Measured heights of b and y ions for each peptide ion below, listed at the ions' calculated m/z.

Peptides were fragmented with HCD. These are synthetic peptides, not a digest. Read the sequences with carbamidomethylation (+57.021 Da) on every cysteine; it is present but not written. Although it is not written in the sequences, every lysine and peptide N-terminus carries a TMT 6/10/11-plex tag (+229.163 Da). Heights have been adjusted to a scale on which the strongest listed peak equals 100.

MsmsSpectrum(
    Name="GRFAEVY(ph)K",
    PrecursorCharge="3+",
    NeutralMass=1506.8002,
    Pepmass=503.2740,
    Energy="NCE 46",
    ms2=[(222.15, 100, "b2^2"), (295.68, 15, "b3^2"), (331.20, 13, "b4^2"), (359.69, 4, "y3^2"), (376.28, 73, "y1"), (395.72, 51, "b5^2"), (443.29, 8, "b2"), (445.26, 7, "b6^2"), (566.77, 2, "b7^2"), (590.36, 2, "b3"), (619.31, 31, "y2"), (661.40, 4, "b4"), (718.37, 8, "y3"), (790.44, 10, "b5"), (889.51, 2, "b6"), (918.45, 2, "y5")]
)

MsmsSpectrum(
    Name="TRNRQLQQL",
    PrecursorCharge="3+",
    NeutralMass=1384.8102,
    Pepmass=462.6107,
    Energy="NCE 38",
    ms2=[(132.10, 44, "y1"), (244.16, 13, "b2^2"), (260.16, 7, "y2"), (301.18, 7, "b3^2"), (331.22, 2, "b1"), (379.24, 53, "b4^2"), (443.26, 22, "b5^2"), (487.32, 11, "b2"), (499.81, 100, "b6^2"), (528.31, 4, "y8^2"), (563.84, 93, "b7^2"), (601.36, 2, "b3"), (627.87, 16, "b8^2"), (629.36, 7, "y5"), (899.51, 2, "y7")]
)

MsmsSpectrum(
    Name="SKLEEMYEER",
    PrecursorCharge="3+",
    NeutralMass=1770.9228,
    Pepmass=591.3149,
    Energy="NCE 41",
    ms2=[(175.12, 100, "y1"), (304.16, 62, "y2"), (317.20, 8, "b1"), (337.73, 10, "b2^2"), (394.28, 7, "b3^2"), (433.20, 6, "y3"), (458.80, 32, "b4^2"), (523.32, 81, "b5^2"), (588.84, 35, "b6^2"), (596.27, 8, "y4"), (670.37, 12, "b7^2"), (727.31, 18, "y5"), (734.89, 11, "b8^2"), (799.41, 8, "b9^2"), (856.35, 15, "y6"), (985.39, 7, "y7"), (1045.63, 7, "b5"), (1098.48, 10, "y8")]
)

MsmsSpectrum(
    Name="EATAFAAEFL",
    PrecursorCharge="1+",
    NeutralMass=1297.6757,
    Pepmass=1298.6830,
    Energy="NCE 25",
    ms2=[(359.21, 10, "b1"), (430.25, 10, "b2"), (531.30, 18, "b3"), (602.33, 36, "b4"), (749.40, 48, "b5"), (820.44, 62, "b6"), (891.48, 59, "b7"), (1020.52, 100, "b8"), (1167.59, 55, "b9")]
)

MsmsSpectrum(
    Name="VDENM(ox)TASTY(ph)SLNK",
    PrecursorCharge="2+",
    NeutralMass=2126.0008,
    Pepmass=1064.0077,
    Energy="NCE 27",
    ms2=[(329.24, 41, "b1"), (376.28, 58, "y1"), (444.27, 100, "b2"), (490.32, 34, "y2"), (573.31, 42, "b3"), (603.40, 9, "y3"), (687.35, 25, "b4"), (690.43, 22, "y4"), (834.39, 20, "b5"), (933.46, 16, "y5"), (935.43, 15, "b6"), (1006.47, 65, "b7"), (1034.51, 18, "y6"), (1093.50, 10, "b8"), (1121.54, 53, "y7"), (1192.58, 25, "y8"), (1293.63, 19, "y9"), (1440.66, 10, "y10"), (1554.71, 13, "y11"), (1683.75, 15, "y12"), (1751.74, 9, "b13"), (1798.78, 9, "y13")]
)

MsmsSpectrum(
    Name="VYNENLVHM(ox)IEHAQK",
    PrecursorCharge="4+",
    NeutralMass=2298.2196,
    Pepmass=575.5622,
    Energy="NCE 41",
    ms2=[(288.19, 1, "y3^2"), (329.24, 47, "b1"), (356.72, 27, "y4^2"), (376.28, 66, "y1"), (413.56, 6, "y8^3"), (421.24, 6, "y5^2"), (477.78, 7, "y6^2"), (492.30, 39, "b2"), (504.33, 66, "y2"), (551.30, 9, "y7^2"), (575.37, 100, "y3"), (599.82, 18, "b8^2"), (606.34, 56, "b3"), (619.83, 12, "y8^2"), (669.36, 5, "y9^2"), (673.34, 9, "b9^2"), (712.43, 30, "y4"), (729.88, 2, "b10^2"), (735.39, 61, "b4"), (794.41, 2, "b11^2"), (841.47, 21, "y5"), (849.43, 83, "b5"), (954.56, 17, "y6"), (962.51, 28, "b6"), (1061.58, 22, "b7")]
)

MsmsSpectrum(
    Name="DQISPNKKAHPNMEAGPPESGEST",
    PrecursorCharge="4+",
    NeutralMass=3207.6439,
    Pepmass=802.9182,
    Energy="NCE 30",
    ms2=[(120.07, 7, "y1"), (207.10, 19, "y2"), (336.14, 1, "y3"), (345.20, 3, "b1"), (473.26, 1, "b2"), (480.19, 2, "y5"), (557.34, 1, "b9^3"), (586.34, 1, "b3"), (603.03, 16, "b10^3"), (673.40, 7, "b12^3"), (706.29, 2, "y7"), (717.08, 6, "b13^3"), (760.09, 25, "b14^3"), (783.77, 27, "b15^3"), (800.00, 2, "b8^2"), (802.78, 100, "b16^3"), (835.13, 22, "b17^3"), (867.48, 1, "b18^3"), (904.04, 15, "b10^2"), (910.49, 42, "b19^3"), (939.50, 13, "b20^3"), (958.51, 17, "b21^3"), (1001.53, 27, "b22^3"), (1009.59, 1, "b12^2"), (1139.63, 3, "b14^2"), (1175.15, 3, "b15^2"), (1203.66, 8, "b16^2")]
)

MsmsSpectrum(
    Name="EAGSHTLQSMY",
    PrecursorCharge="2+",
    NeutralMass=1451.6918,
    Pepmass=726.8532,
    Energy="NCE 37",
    ms2=[(182.08, 21, "y1"), (313.12, 7, "y2"), (356.18, 87, "b5^2"), (359.21, 14, "b1"), (406.71, 100, "b6^2"), (430.25, 11, "b2"), (463.25, 15, "b7^2"), (487.27, 18, "b3"), (527.28, 19, "b8^2"), (570.80, 5, "b9^2"), (574.30, 92, "b4"), (711.36, 46, "b5"), (812.41, 29, "b6"), (925.49, 8, "b7")]
)

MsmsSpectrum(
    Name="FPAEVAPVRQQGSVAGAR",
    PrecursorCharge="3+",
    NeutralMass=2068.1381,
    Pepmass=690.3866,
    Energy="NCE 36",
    ms2=[(175.12, 19, "y1"), (246.16, 1, "y2"), (303.18, 2, "y3"), (374.21, 3, "y4"), (377.24, 38, "b1"), (474.29, 1, "b2"), (545.33, 4, "b3"), (560.32, 2, "y6"), (598.85, 4, "b9^2"), (613.34, 5, "y12^2"), (617.34, 8, "y7"), (648.86, 5, "y13^2"), (662.88, 1, "b10^2"), (674.37, 26, "b4"), (698.39, 23, "y14^2"), (726.91, 1, "b11^2"), (745.40, 7, "y8"), (755.42, 3, "b12^2"), (762.92, 4, "y15^2"), (773.44, 12, "b5"), (798.43, 7, "y16^2"), (798.94, 12, "b13^2"), (844.48, 17, "b6"), (846.96, 100, "y17^2"), (848.47, 7, "b14^2"), (873.45, 11, "y9"), (883.99, 6, "b15^2"), (912.50, 10, "b16^2"), (948.02, 10, "b17^2"), (1040.60, 2, "b8"), (1225.68, 1, "y12")]
)

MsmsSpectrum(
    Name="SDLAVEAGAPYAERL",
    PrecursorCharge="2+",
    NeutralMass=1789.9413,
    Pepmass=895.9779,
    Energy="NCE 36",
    ms2=[(288.20, 19, "y2"), (317.20, 14, "b1"), (417.25, 3, "y3"), (432.23, 100, "b2"), (488.28, 4, "y4"), (545.31, 34, "b3"), (616.35, 55, "b4"), (651.35, 1, "y5"), (715.42, 28, "b5"), (748.40, 11, "y6"), (819.44, 4, "y7"), (830.43, 6, "b14^2"), (844.46, 24, "b6"), (876.46, 10, "y8"), (915.50, 11, "b7"), (947.49, 23, "y9"), (972.52, 20, "b8"), (1043.56, 21, "b9"), (1076.54, 14, "y10"), (1175.61, 11, "y11"), (1246.64, 18, "y12"), (1359.73, 18, "y13"), (1474.75, 5, "y14"), (1503.75, 1, "b13")]
)

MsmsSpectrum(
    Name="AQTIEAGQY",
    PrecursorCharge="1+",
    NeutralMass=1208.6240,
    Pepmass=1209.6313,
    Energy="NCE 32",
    ms2=[(301.21, 19, "b1"), (429.27, 34, "b2"), (530.31, 61, "b3"), (643.40, 49, "b4"), (772.44, 100, "b5"), (843.48, 50, "b6"), (900.50, 30, "b7"), (1028.56, 28, "b8")]
)

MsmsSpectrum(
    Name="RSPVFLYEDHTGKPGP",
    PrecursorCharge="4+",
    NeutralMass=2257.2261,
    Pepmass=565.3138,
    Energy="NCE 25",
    ms2=[(116.07, 2, "y1"), (173.09, 4, "y2"), (270.14, 46, "y3"), (393.24, 11, "y6^2"), (461.77, 7, "y7^2"), (491.93, 15, "b10^3"), (519.28, 14, "y8^2"), (525.61, 19, "b11^3"), (611.35, 17, "b8^2"), (663.70, 100, "b13^3"), (665.34, 7, "y10^2"), (668.86, 20, "b9^2"), (684.42, 19, "y5"), (737.39, 16, "b10^2"), (785.47, 8, "y6")]
)

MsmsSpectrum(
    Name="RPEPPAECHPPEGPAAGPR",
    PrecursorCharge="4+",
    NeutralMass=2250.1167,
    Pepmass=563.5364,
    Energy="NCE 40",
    ms2=[(175.12, 11, "y1"), (193.64, 2, "b1^2"), (242.17, 2, "b2^2"), (272.17, 3, "y2"), (284.66, 2, "y6^2"), (306.69, 23, "b3^2"), (313.17, 1, "y7^2"), (329.19, 6, "y3"), (355.21, 9, "b4^2"), (386.27, 11, "b1"), (400.23, 9, "y4"), (403.74, 11, "b5^2"), (426.22, 43, "y9^2"), (435.22, 5, "b9^3"), (439.26, 18, "b6^2"), (471.27, 5, "y5"), (474.75, 54, "y10^2"), (503.78, 61, "b7^2"), (543.28, 3, "y11^2"), (561.94, 3, "b13^3"), (568.32, 17, "y6"), (583.79, 58, "b8^2"), (612.37, 24, "b3"), (617.97, 2, "b15^3"), (625.34, 68, "y7"), (652.32, 13, "b9^2"), (709.42, 2, "b4"), (754.38, 36, "y8"), (771.86, 1, "y15^2"), (820.39, 3, "y16^2"), (851.44, 100, "y9"), (877.51, 5, "b6"), (948.49, 44, "y10"), (1006.55, 25, "b7"), (1085.55, 2, "y11"), (1166.58, 12, "b8"), (1303.64, 1, "b9")]
)

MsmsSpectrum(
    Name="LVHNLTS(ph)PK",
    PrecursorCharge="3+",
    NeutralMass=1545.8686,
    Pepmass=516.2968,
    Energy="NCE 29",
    ms2=[(237.17, 3, "y2^2"), (290.19, 17, "b3^2"), (343.25, 2, "b1"), (347.22, 100, "b4^2"), (371.19, 3, "y4^2"), (376.28, 7, "y1"), (403.76, 43, "b5^2"), (427.73, 1, "y5^2"), (442.32, 8, "b2"), (454.28, 10, "b6^2"), (473.33, 63, "y2"), (537.78, 1, "b7^2"), (579.38, 15, "b3"), (640.33, 5, "y3"), (693.42, 5, "b4"), (741.37, 6, "y4"), (806.51, 3, "b5")]
)